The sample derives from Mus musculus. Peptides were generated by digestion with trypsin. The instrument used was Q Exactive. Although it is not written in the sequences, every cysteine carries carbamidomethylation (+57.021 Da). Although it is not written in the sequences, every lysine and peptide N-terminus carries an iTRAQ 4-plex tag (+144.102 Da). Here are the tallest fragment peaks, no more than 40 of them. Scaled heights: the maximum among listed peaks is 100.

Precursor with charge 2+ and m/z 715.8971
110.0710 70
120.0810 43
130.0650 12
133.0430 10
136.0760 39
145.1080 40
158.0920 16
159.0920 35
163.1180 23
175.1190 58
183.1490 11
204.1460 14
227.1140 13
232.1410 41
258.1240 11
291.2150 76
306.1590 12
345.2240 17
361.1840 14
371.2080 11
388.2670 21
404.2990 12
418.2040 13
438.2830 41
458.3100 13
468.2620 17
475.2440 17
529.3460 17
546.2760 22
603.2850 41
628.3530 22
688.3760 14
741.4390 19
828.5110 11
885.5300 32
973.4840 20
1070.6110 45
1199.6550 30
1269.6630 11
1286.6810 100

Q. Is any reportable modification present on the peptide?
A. Negative.

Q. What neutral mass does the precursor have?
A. 1429.780 Da, which is the difference m/z − 1.00728 multiplied by 2.

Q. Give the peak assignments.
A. 175.1190 [y1 +R], 345.2240 [y3 +LG], 458.3100 [y4 +L], 529.3460 [y5 +A], 828.5110 [y7 +IW], 885.5300 [y8 +G], 1070.6110 [y10 +GQ], 232.1410 [b1 +S], 361.1840 [b2 +E], 418.2040 [b3 +G], 603.2850 [b5 +QG], 973.4840 [b8 +IWA], 1199.6550 [b10 +LL], 158.0920 [y1-NH3], 204.1460 [a1], 371.2080 [internal-IWA], 159.0920 [Imm-W], 145.1080 [tag ion]

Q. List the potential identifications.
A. SEGQGIWALLGR 99%

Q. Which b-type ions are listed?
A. b1, b2, b3, b5, b8 and b10.

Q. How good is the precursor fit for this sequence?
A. The calculated m/z equals 715.8973; accordingly, the error equals -0.2 ppm.